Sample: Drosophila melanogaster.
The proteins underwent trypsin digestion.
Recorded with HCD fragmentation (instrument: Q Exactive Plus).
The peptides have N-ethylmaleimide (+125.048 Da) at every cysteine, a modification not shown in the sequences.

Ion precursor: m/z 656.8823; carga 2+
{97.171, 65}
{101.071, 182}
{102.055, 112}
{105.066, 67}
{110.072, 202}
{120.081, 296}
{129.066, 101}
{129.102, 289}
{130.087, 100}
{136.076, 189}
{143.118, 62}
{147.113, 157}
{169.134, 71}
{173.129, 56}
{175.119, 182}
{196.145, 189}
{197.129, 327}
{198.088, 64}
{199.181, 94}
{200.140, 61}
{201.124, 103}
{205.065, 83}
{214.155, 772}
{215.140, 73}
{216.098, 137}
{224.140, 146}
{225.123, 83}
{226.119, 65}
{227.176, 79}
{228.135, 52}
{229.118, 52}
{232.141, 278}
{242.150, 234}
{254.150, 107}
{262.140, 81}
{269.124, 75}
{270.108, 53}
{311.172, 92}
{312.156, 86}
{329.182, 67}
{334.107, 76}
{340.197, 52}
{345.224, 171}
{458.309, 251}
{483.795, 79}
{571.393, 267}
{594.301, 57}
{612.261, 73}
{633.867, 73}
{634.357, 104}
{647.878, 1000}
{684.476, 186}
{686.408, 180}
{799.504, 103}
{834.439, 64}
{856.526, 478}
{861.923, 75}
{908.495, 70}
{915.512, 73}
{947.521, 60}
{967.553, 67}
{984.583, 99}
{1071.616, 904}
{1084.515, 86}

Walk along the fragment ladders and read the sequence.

The precursor m/z of 656.8823 at charge 2+ translates to a neutral mass of 1311.750 Da.

y-ion series, C-terminus onward, starting at 19.018 (water plus a proton):
y1 175.119: +156.101 = R
y2 232.141: +57.022 = G
y3 345.224: +113.083 = L/I
y4 458.309: +113.085 = L/I
y5 571.393: +113.084 = L/I
y6 684.476: +113.083 = L/I
y7 799.504: +115.028 = D
y8 856.526: +57.022 = G
y9 984.583: +128.057 = Q
y10 1071.616: +87.033 = S
Step from the final y ion to the whole peptide (MH+): 241.14 = a gap that fits L/I + Q (order open)

Beginning at a proton (1.007), read the b ions from the N-terminus:
b2 242.150: +241.143 = a gap that fits L/I + Q (order open)
b3 329.182: +87.032 = S

From these steps alone: [241.143 Da]SQGDLLLLGR. Leu and Ile weigh the same, so both are written L.

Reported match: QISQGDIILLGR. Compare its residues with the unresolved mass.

241.143: QI, 241.143 by calculation
Peptide mass: 1311.751 Da (calculated).

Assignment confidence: near certain
Peaks accounted for: 647.878: parent-H2O++, 1071.616: y(10), 214.155: a(2), 856.526: y(8), 232.141: y(2), 571.393: y(5), 458.309: y(4), 242.150: b(2), 684.476: y(6), 101.071: a(1), 175.119: y(1), 345.224: y(3), 224.140: b(2)-H2O, 216.098: internal SQ, 799.504: y(7), 201.124: internal IS, 984.583: y(9), 199.181: internal II-CO, 311.172: b(3)-H2O, 312.156: b(3)-NH3, 225.123: b(2)-NH3, 227.176: internal II, 483.795: y(9)-H2O++, 612.261: b(6)-NH3, 329.182: b(3), 967.553: y(9)-NH3, 198.088: internal SQ-H2O, 173.129: internal IS-CO, 229.118: internal DI